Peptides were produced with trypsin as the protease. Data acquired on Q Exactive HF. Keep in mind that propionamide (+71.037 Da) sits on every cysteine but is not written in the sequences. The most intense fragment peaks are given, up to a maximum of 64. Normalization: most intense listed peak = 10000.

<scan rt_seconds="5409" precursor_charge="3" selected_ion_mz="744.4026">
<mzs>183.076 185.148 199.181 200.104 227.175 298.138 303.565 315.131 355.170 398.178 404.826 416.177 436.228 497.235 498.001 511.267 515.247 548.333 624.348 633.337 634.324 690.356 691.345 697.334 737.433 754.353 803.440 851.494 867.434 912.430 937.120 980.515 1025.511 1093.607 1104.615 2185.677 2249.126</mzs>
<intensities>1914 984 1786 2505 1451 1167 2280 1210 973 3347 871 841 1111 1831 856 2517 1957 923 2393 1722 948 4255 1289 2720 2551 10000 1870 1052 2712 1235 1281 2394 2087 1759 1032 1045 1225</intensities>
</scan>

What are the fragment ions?
436.228 y4 | 697.334 y7 +GGF | 754.353 y8 +G | 867.434 y9 +L | 980.515 y10 +L | 1093.607 y11 +L | 200.104 b2 +AQ | 315.131 b3 +D | 416.177 b4 +T | 515.247 b5 +V | 912.430 b8 +PWN | 1025.511 b9 +I | 633.337 y7-64 | 690.356 y8-64 | 803.440 y9-64 | 183.076 b2-17 | 497.235 b5-18 | 199.181 int. II-28 | 227.175 int. II | 511.267 int. PWNI | 624.348 int. PWNII | 737.433 int. PWNIIL

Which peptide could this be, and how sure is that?
AQDTVPWNIILLLGGGFAM[+15.9949]AK, probability 99%